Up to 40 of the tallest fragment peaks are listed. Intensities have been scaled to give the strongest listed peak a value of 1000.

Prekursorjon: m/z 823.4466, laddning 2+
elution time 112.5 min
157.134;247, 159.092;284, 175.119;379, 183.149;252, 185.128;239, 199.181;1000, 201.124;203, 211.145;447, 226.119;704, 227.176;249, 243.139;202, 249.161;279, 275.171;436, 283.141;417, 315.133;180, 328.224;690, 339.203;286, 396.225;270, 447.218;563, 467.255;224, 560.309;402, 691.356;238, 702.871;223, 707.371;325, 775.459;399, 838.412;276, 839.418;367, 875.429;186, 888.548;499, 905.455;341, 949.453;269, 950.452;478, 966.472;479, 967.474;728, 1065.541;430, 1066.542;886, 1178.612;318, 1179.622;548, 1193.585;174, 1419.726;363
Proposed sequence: LAGPQLVQMFIGDGAK at M+1
Match confidence: 0.90
Modifications: none | Chemical formula: C74H121N19O21S | Calculated monoisotopic mass: 1643.8705 Da | Explained intensity: 59% | Residues the ladder does not order: L1-A2, G3-P4, G12-D13, G14-K16
Fragment assignments: 157.134 is a2+; 185.128 is b2+; 201.124 is y2-NH3+; 226.119 is int AGP; 275.171 is y3+; 283.141 is int GPQ; 339.203 is b4+; 396.225 is int GPQL; 447.218 is y5+; 467.255 is b5+; 560.309 is y6+; 707.371 is y7+; 838.412 is y8+; 839.418 is y8+ isotope; 949.453 is y9-NH3+; 950.452 is y9-NH3+ isotope; 966.472 is y9+; 967.474 is y9+ isotope; 1065.541 is y10+; 1066.542 is y10+ isotope; 1178.612 is y11+; 1179.622 is y11+ isotope

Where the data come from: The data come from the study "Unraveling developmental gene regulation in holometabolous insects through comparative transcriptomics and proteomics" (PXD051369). The sample was taken from Bombyx mori. The sample: material: whole animal; time: egg, freshly laid (white); stage: egg. Digest: trypsin. MS instrument: Orbitrap Exploris 480 | fragmentation: HCD.